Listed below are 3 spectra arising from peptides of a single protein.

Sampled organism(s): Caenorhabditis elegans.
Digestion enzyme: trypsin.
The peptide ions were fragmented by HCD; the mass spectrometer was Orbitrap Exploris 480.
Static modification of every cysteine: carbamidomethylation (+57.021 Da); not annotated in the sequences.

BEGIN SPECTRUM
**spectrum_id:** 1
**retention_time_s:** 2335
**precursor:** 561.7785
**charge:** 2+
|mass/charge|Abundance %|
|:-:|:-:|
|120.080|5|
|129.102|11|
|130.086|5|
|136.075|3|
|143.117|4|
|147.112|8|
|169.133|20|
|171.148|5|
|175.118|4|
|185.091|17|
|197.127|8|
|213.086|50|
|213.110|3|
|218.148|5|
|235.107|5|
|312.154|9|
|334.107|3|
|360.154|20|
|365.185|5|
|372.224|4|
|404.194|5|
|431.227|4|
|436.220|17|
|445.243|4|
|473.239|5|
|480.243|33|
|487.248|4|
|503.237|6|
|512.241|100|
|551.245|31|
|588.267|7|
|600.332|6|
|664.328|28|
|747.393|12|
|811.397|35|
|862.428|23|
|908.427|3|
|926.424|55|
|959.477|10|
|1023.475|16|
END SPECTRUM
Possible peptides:
1. VPDFLDAM[Oxidation]AK 0.99
Peak assignments:
512.241 → y9++
926.424 → y8
213.086 → int(PD)
811.397 → y7
480.243 → y9-CH4SO++
551.245 → y5
664.328 → y6
862.428 → y8-CH4SO
360.154 → int(PDF)
169.133 → a2
185.091 → int(PD-CO)
436.220 → y4
1023.475 → y9
747.393 → y7-CH4SO
129.102 → y1-H2O
959.477 → y9-CH4SO
312.154 → b3
147.112 → y1
197.127 → b2
588.267 → int(PDFLD)
503.237 → y9-H2O++
600.332 → y6-CH4SO
120.080 → imm F
365.185 → y3
473.239 → int(PDFL)
130.086 → y1-NH3
218.148 → y2
487.248 → y5-CH4SO
372.224 → y4-CH4SO
334.107 → int(DAM[Oxidation])

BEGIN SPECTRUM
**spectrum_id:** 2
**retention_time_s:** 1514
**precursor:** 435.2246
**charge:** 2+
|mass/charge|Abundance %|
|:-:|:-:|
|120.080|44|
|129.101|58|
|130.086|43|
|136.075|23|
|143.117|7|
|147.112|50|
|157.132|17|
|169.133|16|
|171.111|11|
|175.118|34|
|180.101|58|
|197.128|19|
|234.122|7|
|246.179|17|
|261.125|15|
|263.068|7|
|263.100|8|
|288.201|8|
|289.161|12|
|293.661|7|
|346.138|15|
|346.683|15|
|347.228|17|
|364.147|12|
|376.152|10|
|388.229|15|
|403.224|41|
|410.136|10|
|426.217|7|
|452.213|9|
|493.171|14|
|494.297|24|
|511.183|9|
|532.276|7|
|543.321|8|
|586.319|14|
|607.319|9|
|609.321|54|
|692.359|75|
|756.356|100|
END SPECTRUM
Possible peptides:
1. IM[Oxidation]DFTVK 0.99
Peak assignments:
756.356 → y6
692.359 → y6-CH4SO
129.101 → y1-H2O
609.321 → y5
147.112 → y1
120.080 → imm F
130.086 → y1-NH3
403.224 → precursor-CH4SO++
494.297 → y4
197.128 → b2-CH4SO
347.228 → y3
246.179 → y2
261.125 → b2
346.138 → int(DFT-H2O)
364.147 → int(DFT)
376.152 → b3
410.136 → int(M[Oxidation]DF)
511.183 → int(M[Oxidation]DFT)
263.100 → int(DF)
426.217 → precursor-H2O++
263.068 → int(M[Oxidation]D)

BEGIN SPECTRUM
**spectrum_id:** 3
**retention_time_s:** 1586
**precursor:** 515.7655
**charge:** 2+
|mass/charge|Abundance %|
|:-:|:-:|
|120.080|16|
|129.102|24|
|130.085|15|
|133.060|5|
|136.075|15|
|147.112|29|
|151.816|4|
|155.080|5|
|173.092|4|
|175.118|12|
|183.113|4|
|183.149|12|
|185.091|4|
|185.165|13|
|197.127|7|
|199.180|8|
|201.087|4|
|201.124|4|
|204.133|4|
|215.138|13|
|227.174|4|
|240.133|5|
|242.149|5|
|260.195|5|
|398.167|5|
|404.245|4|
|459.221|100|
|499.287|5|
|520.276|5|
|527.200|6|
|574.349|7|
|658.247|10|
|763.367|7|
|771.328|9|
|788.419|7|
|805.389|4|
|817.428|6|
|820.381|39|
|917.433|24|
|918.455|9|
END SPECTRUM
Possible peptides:
1. LPGQDEMIK 0.99
Peak assignments:
459.221 → y8++
820.381 → y7
147.112 → y1
917.433 → y8
129.102 → y1-H2O
130.085 → y1-NH3
183.149 → a2
658.247 → int(PGQDEM)
771.328 → b7
763.367 → y6
260.195 → y2
520.276 → y4
155.080 → int(PG)
398.167 → int(PGQD)

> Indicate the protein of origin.
DEAD-box ATP-dependent RNA helicase rde-12 (rde-12, P90897).

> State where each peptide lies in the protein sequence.
IMDFTVK (519-525), LPGQDEMIK (596-604), VPDFLDAMAK (784-793).

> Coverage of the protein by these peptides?
They account for 26 of the protein's 959 residues (3%).